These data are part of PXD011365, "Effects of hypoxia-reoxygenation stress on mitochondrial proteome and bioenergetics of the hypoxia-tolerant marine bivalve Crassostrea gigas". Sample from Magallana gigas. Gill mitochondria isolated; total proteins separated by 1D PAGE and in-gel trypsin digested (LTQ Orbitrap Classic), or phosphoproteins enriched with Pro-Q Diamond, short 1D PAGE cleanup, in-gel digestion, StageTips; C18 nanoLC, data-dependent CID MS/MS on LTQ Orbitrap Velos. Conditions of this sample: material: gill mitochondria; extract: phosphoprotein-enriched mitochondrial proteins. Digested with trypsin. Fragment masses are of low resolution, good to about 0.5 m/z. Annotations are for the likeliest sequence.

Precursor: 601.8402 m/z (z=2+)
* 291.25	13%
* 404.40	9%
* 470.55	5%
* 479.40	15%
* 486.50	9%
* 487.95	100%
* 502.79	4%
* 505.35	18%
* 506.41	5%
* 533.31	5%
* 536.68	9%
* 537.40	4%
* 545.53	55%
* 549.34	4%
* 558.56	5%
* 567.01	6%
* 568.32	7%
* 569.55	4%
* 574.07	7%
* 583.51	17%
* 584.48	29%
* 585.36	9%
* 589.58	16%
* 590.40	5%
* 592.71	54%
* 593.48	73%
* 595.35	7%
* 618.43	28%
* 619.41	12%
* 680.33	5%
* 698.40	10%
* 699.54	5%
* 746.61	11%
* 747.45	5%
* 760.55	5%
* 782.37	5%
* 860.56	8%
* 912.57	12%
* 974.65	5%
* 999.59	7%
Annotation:
mz,ion
291.25,y3
404.40,y4
487.95,y9^2
505.35,y5
506.41,y5 13C
545.53,y10^2
568.32,b5-NH3
585.36,b5
592.71,p-H2O^2
618.43,y6
619.41,y6 13C
680.33,b6-H2O
698.40,b6
699.54,b6 13C
746.61,y7
747.45,y7 13C
782.37,b7-NH3
860.56,y8
912.57,b8
974.65,y9
999.59,b9
What it could be:
- IDNNKLTISGK, probability 0.99
Chemical formula: C51H91N15O18 | Intensity explained: 62% | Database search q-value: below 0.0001